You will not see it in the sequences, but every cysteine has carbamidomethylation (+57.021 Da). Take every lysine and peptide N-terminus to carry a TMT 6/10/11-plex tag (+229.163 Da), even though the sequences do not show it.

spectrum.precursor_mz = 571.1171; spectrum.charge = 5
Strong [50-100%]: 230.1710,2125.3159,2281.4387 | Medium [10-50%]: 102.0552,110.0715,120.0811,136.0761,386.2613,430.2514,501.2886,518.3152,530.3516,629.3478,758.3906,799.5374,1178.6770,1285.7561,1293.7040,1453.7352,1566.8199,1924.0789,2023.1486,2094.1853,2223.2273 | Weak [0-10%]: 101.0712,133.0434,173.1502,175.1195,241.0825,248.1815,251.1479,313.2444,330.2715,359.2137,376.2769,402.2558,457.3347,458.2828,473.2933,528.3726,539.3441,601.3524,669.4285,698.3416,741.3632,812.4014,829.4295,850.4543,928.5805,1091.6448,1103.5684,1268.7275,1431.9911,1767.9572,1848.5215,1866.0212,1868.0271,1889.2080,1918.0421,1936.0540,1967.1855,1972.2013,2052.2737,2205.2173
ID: EAAQEAVKLCDSYEIRPGK
Confidence: 99%
Matched intensity: 64%
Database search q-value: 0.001
Protein match: Heterogeneous nuclear ribonucleoprotein R (HNRNPR, O43390)
Location: 217-235
Organism: Homo sapiens
Observed mass: 2850.549 Da
Peak labels: {"230.1710": "intact tag", "501.2886": "b3+", "2023.1486": "y13+", "1178.6770": "y8+", "1924.0789": "y12+", "430.2514": "b2+", "2094.1853": "y14+", "629.3478": "b4+", "1293.7040": "y9+", "1453.7352": "y10+", "2223.2273": "y15+", "799.5374": "y5+", "530.3516": "y3+", "758.3906": "b5+", "1285.7561": "b8+", "102.0552": "imm(E)", "1566.8199": "y11+", "136.0761": "imm(Y)", "359.2137": "b1+", "376.2769": "y1+", "1091.6448": "y7+", "101.0712": "imm(Q)", "528.3726": "internal AVK", "829.4295": "b6+", "1268.7275": "b8-NH3+", "928.5805": "y6+", "2205.2173": "y15-H2O+", "473.2933": "a3+", "601.3524": "a4+", "457.3347": "internal VK", "669.4285": "y4-NH3+", "741.3632": "b5-NH3+", "133.0434": "imm(C(cam))", "812.4014": "b6-NH3+", "402.2558": "a2+"}

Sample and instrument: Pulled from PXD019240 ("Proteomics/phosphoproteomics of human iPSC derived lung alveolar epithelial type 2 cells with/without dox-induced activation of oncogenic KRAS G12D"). The sample was sourced from Homo sapiens. Recorded for this sample: strain: iPSC line with NKX2-1 GFP and SFTPC tdTomato reporters; material: iPSC-derived alveolar epithelial type 2 cells; genotype: doxycycline-inducible KRAS G12D in AAVS1; extract: whole proteome; tmt mix: doxycycline vs vehicle. The digest was prepared with trypsin. The spectra were recorded on Q Exactive HF-X. Peaks come from MaxQuant's processed lists, in which most multiply charged fragments are given as 1+.